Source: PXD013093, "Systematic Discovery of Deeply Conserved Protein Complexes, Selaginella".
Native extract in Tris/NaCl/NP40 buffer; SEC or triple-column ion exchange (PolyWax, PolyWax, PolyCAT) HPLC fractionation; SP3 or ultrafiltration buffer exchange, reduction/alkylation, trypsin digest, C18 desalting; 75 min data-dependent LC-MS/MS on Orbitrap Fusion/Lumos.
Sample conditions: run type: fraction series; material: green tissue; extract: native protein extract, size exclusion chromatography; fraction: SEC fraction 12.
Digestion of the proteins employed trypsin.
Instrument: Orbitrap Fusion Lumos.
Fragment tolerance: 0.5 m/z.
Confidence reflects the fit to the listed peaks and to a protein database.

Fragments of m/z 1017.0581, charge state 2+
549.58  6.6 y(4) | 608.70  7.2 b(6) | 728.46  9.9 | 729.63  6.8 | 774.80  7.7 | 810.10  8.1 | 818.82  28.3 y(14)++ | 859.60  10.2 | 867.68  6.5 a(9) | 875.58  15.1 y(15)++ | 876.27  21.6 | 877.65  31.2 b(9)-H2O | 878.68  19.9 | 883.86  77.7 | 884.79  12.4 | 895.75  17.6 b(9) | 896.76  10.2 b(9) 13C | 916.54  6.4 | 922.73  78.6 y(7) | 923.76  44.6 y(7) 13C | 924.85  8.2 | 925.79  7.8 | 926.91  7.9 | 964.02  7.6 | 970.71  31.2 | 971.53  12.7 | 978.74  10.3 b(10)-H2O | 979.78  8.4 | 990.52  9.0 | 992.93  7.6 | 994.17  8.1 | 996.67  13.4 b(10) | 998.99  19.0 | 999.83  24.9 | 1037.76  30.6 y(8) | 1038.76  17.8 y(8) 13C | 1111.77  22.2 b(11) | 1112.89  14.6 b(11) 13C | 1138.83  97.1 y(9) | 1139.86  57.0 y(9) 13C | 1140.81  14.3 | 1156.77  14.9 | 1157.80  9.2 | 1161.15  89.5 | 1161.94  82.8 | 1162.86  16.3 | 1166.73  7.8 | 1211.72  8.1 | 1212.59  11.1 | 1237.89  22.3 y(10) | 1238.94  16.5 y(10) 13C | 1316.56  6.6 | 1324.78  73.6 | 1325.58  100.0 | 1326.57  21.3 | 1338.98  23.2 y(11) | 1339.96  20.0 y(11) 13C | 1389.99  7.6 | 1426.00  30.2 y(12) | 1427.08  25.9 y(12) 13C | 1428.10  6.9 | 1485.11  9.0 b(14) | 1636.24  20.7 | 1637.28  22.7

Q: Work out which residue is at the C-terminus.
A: R, that is, arginine.

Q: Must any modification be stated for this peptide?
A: Negative.

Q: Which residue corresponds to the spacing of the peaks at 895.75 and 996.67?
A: The gap comes to 100.92. The residue that fits is threonine (T), residue mass 101.05.

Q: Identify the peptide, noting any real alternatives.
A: AIVNPISTVTDPYLNLFR (99%)